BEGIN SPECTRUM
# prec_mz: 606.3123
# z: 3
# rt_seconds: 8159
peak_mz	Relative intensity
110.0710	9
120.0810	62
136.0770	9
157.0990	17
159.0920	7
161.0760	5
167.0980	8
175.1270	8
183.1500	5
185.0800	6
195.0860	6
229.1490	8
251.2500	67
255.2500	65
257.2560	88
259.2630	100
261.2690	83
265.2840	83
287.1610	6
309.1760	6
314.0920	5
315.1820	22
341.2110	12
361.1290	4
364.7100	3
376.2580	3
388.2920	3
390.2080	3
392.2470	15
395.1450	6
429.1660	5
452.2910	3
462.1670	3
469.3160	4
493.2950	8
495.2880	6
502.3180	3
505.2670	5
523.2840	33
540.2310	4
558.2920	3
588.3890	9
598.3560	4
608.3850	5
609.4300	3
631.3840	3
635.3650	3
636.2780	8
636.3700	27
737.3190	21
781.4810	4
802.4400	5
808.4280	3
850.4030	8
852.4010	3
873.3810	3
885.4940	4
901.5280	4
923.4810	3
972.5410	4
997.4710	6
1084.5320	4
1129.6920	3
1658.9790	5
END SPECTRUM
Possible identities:
- [+304.2071]-SMIPSFITMDQSR	firm, 99%
Mods: a TMTpro tag on the N-terminus | Theoretical neutral mass: 1815.9184 Da | Precursor error: -1.8 ppm | Neutral mass: 1815.915 Da
Ion assignments:
- 120.0810: F immonium
- 390.2080: y3
- 392.2470: b1
- 495.2880: a2
- 505.2670: b2-H2O
- 523.2840: b2
- 636.2780: y5
- 636.3700: b3
- 737.3190: y6
- 802.4400: b5-H2O
- 850.4030: y7
- 997.4710: y8

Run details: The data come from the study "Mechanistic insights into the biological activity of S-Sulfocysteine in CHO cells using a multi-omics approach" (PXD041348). The sample originates from Cricetulus griseus. Protein cleavage by trypsin. The instrument was timsTOF Pro.